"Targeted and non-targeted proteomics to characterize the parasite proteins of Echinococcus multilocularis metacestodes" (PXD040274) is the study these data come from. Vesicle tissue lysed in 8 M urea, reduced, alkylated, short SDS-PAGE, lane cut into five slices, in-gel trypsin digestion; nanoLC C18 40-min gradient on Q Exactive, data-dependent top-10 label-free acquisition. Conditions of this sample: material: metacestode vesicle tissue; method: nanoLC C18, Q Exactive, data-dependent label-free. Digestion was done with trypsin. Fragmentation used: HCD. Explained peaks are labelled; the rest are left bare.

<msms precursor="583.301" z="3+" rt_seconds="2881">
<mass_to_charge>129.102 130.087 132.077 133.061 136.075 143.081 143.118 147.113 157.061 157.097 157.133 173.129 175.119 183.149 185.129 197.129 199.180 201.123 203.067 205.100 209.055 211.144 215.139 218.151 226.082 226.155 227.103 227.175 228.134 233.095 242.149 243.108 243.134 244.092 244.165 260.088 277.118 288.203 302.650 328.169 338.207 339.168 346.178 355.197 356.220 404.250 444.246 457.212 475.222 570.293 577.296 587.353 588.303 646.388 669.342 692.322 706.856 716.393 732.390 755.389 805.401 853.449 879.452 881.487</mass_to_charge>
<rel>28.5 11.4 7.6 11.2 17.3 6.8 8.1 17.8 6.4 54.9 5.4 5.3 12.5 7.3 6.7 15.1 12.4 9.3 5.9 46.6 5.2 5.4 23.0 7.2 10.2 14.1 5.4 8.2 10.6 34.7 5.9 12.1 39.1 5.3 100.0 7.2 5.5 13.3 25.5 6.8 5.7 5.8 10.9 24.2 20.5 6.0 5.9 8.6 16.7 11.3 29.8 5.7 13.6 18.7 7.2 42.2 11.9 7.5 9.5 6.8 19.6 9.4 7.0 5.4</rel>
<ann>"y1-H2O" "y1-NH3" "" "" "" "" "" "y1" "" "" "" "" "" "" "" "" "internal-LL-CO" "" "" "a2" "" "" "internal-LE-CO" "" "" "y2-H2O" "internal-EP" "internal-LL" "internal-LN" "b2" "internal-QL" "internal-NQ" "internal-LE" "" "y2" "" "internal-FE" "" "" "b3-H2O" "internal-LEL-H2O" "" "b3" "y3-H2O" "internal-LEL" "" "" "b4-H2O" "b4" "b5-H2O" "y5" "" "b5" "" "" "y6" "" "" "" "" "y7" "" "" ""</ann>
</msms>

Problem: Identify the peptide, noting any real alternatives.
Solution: TMLELLNQLDGFEPK
Probability correct: 0.99
Alternatives: nothing close

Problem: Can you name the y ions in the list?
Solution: y1, y2, y5, y6 and y7.

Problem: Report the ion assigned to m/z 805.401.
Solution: At m/z 805.401 the ion is y7, which denotes the last 7 residues (LDGFEPK), charge 1+.

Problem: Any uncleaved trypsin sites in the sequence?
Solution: Zero.